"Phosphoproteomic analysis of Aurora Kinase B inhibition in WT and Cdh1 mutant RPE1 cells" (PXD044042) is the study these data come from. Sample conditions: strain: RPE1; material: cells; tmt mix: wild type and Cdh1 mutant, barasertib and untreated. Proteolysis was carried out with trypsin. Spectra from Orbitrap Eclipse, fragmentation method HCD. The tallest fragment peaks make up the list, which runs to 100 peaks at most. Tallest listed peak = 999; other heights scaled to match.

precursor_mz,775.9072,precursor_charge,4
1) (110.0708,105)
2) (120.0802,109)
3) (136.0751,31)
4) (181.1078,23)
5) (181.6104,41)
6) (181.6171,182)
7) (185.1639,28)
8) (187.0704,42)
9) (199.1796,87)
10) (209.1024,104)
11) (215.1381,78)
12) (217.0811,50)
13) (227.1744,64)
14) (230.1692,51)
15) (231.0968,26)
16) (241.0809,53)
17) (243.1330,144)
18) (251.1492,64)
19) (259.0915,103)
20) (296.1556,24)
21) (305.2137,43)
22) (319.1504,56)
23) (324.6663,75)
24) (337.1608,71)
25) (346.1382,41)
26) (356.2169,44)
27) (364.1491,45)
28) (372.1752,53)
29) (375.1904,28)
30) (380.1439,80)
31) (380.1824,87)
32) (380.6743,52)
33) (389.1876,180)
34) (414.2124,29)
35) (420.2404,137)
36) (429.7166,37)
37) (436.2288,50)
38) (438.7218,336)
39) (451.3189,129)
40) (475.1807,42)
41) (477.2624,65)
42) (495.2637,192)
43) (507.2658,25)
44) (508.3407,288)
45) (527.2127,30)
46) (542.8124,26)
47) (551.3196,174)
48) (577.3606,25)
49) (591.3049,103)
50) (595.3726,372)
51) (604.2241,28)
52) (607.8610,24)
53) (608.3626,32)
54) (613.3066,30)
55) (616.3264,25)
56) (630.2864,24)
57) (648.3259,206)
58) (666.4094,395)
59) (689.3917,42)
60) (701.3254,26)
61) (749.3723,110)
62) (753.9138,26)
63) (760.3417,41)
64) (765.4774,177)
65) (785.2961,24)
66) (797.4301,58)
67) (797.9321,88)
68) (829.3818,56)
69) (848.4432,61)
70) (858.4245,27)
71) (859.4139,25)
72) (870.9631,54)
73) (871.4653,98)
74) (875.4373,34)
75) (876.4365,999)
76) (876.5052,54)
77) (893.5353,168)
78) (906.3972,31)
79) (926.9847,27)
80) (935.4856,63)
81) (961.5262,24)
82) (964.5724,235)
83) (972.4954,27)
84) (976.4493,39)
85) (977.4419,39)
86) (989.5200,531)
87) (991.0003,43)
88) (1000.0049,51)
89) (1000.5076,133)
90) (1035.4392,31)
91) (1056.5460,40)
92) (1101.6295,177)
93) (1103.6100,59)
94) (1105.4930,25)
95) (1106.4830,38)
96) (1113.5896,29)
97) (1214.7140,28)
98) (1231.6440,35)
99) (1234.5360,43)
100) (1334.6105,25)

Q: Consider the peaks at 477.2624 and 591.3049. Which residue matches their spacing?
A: Peak-to-peak difference 114.0425; matches asparagine (N), residue mass 114.0429.

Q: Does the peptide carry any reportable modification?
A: Yes. On the peptide: a TMTpro tag on the N-terminus and a TMTpro tag on K23.

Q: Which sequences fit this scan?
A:
#1 [+304.2071]-DGNGEVLLEEFSEYIHAQVASGK[+304.2071] | 99%

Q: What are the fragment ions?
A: b6 at 876.4365; b7 at 989.5200; y4 at 666.4094; y3 at 595.3726; y2 at 508.3407; y7 at 964.5724; b4 at 648.3259; y5 at 765.4774; y8 at 1101.6295; y8²⁺ at 551.3196; y6 at 893.5353; int(LE) at 243.1330; b1 at 420.2404; y1 at 451.3189; imm F at 120.0802; imm H at 110.0708; int(HA) at 209.1024; b3 at 591.3049; int(EE) at 259.0915; y13²⁺+i at 871.4653; y12²⁺+i at 797.9321; int(LL-CO) at 199.1796; int(SEY) at 380.1439; int(LE-CO) at 215.1381; int(HAQ) at 337.1608; b2 at 477.2624; int(IH) at 251.1492; int(LL) at 227.1744; y14²⁺ at 935.4856; a6 at 848.4432; y12²⁺ at 797.4301; y6-NH3 at 876.5052; y13²⁺ at 870.9631; int(LEE) at 372.1752; int(EE-H2O) at 241.0809; y15²⁺ at 1000.0049; int(HAQV) at 436.2288; int(SE) at 217.0811; int(EFS) at 364.1491; int(LLE) at 356.2169; tag ion at 305.2137; y15-H2O²⁺ at 991.0003; int(GE) at 187.0704; y10²⁺ at 689.3917; int(EFS-H2O) at 346.1382; b5-NH3 at 760.3417; y16²⁺ at 1056.5460; b9 at 1231.6440; y9²⁺+i at 608.3626; imm Y at 136.0751; int(FSEY) at 527.2127; int(YIH) at 414.2124; y9 at 1214.7140; b6-H2O at 858.4245; b7-NH3 at 972.4954; y11²⁺ at 753.9138; int(EE-CO) at 231.0968; b6-NH3 at 859.4139; y3-H2O at 577.3606; a7 at 961.5262; y9²⁺ at 607.8610; int(HA-CO) at 181.1078

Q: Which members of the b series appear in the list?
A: b1, b2, b3, b4, b6, b7 and b9.

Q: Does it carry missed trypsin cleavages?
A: Zero missed sites.

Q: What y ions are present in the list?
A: y1, y2, y3, y4, y5, y6, y7, y8, y9, y10, y11, y12, y13, y14, y15 and y16.